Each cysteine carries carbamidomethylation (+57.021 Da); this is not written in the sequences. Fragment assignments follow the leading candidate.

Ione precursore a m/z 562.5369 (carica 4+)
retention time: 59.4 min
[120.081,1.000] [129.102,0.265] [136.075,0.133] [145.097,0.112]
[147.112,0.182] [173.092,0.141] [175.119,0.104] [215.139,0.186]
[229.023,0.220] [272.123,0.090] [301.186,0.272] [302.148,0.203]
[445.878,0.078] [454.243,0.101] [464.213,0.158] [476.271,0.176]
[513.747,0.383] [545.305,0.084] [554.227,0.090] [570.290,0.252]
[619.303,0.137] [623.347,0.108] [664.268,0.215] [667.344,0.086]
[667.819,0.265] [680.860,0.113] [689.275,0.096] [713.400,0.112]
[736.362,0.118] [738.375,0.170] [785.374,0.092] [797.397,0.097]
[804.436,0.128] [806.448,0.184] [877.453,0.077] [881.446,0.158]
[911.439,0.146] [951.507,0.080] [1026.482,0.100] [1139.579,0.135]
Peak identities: 147.112 = y1 +K | 301.186 = y3 +PG | 464.213 = b9++ | 1026.482 = b10 +V | 513.747 = b10++ | 1139.579 = b11 +L | 570.290 = b11++ | 667.344 = b13++ +PP | 129.102 = y1-H2O
Peptide call: SGWHHGPPAVLPPLQQEDPGK 90%
Precursor error: -2.1 ppm
Cleavages seen: 6 of 20
Observed mass: 2246.118 Da

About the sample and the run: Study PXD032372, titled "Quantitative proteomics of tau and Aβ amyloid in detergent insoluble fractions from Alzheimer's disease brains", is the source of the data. Source organism: Homo sapiens. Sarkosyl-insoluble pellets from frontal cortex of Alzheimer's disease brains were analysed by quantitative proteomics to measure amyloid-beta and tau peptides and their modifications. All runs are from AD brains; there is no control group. Sample details: material: frontal cortex; clinical group: Alzheimer's disease. The protease here was trypsin. These are HCD spectra acquired on Orbitrap Eclipse.